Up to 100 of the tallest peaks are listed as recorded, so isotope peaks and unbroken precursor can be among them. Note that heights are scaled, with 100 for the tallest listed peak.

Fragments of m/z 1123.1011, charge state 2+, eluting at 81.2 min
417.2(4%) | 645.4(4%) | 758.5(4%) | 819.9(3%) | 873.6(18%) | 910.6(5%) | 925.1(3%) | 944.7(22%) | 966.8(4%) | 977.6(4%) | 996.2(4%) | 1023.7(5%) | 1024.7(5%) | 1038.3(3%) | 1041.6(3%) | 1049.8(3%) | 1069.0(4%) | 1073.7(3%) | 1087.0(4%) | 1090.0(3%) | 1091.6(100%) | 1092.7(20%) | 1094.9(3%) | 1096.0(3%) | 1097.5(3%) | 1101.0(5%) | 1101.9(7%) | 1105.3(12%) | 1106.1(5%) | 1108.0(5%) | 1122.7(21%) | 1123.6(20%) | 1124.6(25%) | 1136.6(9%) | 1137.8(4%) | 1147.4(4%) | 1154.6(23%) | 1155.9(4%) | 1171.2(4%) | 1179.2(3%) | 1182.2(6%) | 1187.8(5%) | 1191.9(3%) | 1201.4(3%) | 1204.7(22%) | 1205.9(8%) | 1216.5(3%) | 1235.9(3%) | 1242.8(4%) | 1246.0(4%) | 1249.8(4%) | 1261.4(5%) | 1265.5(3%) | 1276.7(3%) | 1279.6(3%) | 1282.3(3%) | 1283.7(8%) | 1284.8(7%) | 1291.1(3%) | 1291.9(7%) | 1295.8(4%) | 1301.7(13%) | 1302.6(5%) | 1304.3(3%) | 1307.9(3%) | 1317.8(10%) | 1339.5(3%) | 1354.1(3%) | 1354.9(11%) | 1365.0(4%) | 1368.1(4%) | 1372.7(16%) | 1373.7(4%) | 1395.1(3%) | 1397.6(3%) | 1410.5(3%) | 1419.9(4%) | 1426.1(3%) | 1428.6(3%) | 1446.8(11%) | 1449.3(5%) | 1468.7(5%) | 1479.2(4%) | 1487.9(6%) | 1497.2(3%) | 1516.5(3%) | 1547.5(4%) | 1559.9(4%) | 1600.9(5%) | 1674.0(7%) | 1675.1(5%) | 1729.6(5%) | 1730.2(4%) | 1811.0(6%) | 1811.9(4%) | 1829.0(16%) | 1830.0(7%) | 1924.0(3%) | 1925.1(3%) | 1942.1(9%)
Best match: DIETINLELIFADLEVLER (very strong, 99%)
Modified residues: none; Precursor mass error: -0.6 ppm; Intensity explained: 56%; From protein: Ribosome-binding ATPase YchF (ychF, A0A1M5TUT3); Protein positions: 122-140; Protein's organism: Butyrivibrio fibrisolvens; Measured neutral mass: 2244.188 Da
Fragment matches: 417.2 y3; 645.4 y5; 758.5 y6; 873.6 y7; 1091.6 y9; 1204.7 y10; 1317.8 y11; 1446.8 y12; 1559.9 y13; 1674.0 y14; 1041.6 b9; 1154.6 b10; 1301.7 b11; 1372.7 b12; 1487.9 b13; 1600.9 b14; 1829.0 b16; 1942.1 b17; 910.6 b8-H2O; 1023.7 b9-H2O; 1024.7 b9-NH3; 1136.6 b10-H2O; 1283.7 b11-H2O; 1354.9 b12-H2O; 1811.0 b16-H2O; 1924.0 b17-H2O; 944.7 y8 or y16 2+; 1092.7 y9 iso1; 1137.8 b10-H2O iso1; 1205.9 y10 iso1; 1302.6 b11 iso1; 1373.7 b12 iso1; 1675.1 y14 iso1; 1830.0 b16 iso1

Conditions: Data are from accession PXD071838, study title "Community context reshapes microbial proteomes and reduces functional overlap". Seven gut bacterial species were grown in YCFA medium with wheat straw fiber or fructose as single cultures, pairwise cultures and four-member consortia to test how community partners reshape each species' proteome. Cell pellets and culture supernatants were profiled by GeLC-MS/MS or fractionated shotgun proteomics. Proteins were digested with trypsin. Fragmentation: CID. Low-resolution MS/MS; allow 0.5 m/z on fragment masses.